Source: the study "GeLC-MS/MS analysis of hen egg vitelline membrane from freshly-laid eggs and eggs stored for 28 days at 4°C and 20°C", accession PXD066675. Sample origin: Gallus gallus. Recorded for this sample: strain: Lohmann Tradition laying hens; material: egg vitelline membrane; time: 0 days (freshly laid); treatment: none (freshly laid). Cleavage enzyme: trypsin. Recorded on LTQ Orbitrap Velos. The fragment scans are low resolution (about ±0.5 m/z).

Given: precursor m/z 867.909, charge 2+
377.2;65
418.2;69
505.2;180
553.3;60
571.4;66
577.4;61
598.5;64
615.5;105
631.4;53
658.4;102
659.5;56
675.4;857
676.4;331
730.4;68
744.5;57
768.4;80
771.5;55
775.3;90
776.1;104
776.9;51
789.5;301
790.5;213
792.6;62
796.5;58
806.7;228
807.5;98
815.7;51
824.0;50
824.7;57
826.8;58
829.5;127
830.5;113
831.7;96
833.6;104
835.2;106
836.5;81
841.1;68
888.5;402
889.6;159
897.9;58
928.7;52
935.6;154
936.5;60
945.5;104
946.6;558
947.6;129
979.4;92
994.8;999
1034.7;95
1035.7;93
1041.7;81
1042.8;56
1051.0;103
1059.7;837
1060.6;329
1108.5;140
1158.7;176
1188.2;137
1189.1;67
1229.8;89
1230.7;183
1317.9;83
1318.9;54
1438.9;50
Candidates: unidentified
Observed mass: 1733.803 Da